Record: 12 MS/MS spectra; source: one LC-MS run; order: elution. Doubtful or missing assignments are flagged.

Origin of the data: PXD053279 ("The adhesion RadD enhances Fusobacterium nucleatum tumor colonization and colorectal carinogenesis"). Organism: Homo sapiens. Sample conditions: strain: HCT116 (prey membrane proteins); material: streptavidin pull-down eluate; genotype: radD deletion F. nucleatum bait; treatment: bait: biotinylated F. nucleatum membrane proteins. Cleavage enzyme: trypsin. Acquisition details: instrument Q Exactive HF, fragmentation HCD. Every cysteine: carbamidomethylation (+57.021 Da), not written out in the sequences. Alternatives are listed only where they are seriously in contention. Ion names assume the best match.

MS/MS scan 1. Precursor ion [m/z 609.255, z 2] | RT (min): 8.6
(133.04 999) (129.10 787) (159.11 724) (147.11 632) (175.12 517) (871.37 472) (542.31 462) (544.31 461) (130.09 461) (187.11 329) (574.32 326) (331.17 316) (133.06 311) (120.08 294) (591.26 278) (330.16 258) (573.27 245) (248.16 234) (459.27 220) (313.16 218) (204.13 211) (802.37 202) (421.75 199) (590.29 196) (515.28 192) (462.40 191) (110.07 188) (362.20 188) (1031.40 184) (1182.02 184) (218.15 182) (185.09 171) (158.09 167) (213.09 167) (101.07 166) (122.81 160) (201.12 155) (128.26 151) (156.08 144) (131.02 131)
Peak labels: nothing assigned
Candidates, best first: unidentified

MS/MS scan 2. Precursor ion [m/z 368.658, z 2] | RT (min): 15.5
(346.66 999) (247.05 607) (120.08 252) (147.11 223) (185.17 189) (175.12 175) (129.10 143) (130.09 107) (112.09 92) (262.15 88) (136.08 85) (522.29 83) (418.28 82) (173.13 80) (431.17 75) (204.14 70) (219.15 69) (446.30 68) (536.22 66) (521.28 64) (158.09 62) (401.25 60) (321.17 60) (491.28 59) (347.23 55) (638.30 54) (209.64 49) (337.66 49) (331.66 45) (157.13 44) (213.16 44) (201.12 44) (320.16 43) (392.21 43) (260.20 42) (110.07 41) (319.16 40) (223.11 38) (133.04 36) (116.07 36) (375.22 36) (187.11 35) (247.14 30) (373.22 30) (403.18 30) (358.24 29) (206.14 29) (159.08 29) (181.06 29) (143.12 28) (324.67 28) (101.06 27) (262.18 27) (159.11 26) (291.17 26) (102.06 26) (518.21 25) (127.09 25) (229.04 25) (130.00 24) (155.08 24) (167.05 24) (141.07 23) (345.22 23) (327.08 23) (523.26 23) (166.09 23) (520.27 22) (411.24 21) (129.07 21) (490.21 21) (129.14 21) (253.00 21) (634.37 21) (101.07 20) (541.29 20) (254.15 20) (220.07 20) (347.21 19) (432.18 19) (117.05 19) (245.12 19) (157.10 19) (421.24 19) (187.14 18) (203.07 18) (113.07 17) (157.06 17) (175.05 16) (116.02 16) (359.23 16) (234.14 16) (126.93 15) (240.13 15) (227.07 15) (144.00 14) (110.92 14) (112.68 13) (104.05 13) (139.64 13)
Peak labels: nothing assigned
Candidates, best first: none found

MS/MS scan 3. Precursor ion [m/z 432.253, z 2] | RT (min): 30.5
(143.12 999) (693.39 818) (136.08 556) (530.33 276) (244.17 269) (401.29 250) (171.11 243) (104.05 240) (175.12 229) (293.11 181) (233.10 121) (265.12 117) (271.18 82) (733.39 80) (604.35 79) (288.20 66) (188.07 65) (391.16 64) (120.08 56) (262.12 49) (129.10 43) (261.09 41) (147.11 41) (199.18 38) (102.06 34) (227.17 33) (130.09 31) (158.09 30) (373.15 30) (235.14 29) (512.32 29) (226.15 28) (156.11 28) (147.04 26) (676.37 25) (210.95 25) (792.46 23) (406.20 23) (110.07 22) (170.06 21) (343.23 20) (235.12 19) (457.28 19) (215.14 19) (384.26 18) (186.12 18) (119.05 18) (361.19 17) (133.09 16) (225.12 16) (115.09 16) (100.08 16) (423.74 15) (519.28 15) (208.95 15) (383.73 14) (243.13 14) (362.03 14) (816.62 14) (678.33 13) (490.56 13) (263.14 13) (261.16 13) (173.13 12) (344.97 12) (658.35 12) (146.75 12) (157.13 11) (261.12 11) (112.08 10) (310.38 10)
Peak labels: nothing assigned
Candidates, best first: unassigned

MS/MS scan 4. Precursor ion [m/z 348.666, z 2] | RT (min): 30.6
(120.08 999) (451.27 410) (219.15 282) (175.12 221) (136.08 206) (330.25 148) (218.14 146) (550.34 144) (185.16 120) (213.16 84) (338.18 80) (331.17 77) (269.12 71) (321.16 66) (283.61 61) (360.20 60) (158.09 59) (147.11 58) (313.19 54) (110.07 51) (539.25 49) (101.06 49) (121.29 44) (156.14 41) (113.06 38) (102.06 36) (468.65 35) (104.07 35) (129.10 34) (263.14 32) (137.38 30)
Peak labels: nothing assigned
Candidates, best first: unassigned

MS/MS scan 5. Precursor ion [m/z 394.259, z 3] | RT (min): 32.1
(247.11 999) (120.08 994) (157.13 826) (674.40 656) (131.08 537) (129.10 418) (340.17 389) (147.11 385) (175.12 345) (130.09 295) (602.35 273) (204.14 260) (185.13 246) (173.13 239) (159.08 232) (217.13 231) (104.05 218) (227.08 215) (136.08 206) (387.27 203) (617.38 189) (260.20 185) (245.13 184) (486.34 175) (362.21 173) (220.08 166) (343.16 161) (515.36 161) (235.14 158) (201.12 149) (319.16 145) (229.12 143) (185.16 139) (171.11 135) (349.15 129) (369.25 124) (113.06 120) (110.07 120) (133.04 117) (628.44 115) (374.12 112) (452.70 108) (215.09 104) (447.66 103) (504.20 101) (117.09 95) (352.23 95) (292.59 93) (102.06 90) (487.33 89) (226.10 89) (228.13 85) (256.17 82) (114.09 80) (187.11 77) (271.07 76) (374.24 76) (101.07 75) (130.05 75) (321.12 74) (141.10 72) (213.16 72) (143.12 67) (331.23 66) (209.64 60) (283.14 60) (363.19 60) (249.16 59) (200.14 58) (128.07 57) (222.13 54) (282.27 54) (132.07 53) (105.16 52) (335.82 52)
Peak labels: nothing assigned
Candidates, best first: unknown

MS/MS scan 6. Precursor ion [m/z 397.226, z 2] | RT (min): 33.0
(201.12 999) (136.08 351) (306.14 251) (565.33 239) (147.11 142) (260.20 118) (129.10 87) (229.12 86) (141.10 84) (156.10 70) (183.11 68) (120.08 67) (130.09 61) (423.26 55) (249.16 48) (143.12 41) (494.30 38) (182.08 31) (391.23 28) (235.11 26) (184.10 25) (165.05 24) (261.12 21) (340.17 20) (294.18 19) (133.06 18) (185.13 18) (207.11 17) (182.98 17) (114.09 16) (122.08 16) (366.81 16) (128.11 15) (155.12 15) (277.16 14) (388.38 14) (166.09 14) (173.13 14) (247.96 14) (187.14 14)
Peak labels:
147.11 → y1 +K
260.20 → y2 +I
423.26 → y3 +Y
494.30 → y4 +A
565.33 → y5 +A
229.12 → b2 +DI
129.10 → y1-H2O
130.09 → y1-NH3
201.12 → a2
185.13 → internal IA
207.11 → internal AY-CO
235.11 → internal AY
249.16 → internal YI-CO
277.16 → internal YI
306.14 → internal AAY
136.08 → immonium Y
Candidates, best first: {"DIAAYIK": "highly likely"}

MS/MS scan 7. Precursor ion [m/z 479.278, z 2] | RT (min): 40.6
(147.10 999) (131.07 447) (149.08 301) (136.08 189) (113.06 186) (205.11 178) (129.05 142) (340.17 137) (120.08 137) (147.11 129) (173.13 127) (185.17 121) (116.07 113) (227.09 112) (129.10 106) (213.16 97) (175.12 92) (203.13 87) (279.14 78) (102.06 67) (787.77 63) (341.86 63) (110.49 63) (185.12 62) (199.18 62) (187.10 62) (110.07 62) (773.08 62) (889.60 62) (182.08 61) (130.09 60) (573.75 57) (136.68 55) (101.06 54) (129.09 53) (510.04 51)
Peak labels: nothing assigned
Candidates, best first: no reliable match

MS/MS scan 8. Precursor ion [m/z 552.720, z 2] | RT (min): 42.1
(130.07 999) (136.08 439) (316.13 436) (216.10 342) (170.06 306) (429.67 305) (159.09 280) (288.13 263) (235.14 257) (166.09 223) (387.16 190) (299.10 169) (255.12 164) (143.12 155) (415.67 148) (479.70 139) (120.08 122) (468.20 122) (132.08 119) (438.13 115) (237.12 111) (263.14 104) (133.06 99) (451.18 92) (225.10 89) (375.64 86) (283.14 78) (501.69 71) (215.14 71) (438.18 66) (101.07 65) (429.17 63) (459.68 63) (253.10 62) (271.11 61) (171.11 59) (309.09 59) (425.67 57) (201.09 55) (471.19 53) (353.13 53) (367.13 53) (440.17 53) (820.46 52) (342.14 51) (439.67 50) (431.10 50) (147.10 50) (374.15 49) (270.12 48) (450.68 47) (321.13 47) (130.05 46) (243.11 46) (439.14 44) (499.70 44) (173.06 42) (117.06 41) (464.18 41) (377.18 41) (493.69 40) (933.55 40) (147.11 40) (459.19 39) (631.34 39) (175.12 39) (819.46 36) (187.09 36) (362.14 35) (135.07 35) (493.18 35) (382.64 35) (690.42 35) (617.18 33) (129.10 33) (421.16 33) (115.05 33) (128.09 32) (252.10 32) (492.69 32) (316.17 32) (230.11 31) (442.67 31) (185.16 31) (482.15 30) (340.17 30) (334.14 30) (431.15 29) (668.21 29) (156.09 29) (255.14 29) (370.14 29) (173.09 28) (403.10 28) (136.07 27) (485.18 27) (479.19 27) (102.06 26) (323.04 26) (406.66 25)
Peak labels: nothing assigned
Candidates, best first: unidentified

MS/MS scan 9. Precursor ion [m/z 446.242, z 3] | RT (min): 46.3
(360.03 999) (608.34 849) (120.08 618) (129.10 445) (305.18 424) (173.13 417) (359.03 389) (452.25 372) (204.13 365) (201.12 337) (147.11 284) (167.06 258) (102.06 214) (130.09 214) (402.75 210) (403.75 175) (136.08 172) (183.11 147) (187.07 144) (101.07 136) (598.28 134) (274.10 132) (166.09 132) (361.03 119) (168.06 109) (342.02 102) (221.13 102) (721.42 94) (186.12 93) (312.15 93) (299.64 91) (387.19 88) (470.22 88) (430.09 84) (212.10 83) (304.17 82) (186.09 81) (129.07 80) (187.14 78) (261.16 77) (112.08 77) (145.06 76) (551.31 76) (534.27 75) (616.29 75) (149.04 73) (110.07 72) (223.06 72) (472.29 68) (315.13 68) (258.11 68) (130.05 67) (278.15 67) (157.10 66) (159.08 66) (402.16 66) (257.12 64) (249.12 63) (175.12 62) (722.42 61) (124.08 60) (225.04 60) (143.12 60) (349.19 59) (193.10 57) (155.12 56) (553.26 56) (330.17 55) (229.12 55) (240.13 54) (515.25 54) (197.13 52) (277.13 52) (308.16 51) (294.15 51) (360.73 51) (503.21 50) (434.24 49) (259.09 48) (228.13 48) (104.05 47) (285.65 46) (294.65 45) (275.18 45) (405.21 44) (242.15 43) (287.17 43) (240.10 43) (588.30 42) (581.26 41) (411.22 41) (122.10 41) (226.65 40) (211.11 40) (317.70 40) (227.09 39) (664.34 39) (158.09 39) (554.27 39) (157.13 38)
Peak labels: nothing assigned
Candidates, best first: unknown

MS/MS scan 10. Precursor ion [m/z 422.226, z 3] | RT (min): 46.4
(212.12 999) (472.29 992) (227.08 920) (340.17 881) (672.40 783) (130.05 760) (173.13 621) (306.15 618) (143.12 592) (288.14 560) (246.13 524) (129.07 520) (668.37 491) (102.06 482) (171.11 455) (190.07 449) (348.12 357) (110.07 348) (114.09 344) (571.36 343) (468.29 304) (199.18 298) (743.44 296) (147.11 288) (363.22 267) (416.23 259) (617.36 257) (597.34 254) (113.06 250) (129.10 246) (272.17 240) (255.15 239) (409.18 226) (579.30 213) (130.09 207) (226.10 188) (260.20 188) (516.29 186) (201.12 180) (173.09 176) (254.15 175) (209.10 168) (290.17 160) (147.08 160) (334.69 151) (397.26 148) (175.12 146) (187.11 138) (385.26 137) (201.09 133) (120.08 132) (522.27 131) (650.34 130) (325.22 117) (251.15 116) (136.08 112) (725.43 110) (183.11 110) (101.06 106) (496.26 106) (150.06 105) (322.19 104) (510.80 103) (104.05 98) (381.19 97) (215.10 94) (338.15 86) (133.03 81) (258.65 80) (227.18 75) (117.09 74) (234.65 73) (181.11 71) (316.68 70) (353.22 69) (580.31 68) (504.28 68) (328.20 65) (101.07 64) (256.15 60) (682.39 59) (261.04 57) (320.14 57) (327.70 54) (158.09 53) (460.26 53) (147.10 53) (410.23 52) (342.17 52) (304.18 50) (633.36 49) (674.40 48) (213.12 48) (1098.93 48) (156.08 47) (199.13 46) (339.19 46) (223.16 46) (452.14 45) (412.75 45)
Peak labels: nothing assigned
Candidates, best first: none found

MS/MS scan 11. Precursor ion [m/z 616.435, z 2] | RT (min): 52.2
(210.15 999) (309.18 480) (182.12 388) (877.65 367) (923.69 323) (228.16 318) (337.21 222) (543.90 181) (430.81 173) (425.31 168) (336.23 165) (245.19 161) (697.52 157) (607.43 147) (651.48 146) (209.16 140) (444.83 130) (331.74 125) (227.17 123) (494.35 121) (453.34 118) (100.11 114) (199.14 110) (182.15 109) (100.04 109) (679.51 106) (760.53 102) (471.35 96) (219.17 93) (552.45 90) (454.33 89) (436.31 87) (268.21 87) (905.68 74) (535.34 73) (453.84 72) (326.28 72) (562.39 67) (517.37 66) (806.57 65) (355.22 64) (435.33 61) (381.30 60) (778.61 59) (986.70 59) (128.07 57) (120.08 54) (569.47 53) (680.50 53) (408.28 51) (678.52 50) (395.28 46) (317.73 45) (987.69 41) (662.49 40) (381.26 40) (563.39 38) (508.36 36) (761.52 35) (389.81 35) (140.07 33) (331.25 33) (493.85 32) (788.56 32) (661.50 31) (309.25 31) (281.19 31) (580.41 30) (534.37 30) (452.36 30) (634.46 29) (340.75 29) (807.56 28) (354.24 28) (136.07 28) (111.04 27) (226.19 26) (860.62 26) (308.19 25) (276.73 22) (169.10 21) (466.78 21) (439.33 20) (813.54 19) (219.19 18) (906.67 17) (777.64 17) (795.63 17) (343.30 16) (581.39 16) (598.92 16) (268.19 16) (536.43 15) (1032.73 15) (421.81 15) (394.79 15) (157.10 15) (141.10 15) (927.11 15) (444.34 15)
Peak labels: nothing assigned
Candidates, best first: no peptide assigned

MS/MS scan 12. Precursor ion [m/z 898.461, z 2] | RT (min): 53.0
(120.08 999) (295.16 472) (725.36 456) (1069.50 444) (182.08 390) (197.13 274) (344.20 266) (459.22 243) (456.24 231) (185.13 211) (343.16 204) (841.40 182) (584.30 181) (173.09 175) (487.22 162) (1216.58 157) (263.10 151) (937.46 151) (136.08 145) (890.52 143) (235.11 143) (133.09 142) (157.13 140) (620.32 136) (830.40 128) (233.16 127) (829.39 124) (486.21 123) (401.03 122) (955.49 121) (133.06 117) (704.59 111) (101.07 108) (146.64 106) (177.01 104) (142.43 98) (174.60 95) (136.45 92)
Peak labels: nothing assigned
Candidates, best first: not identified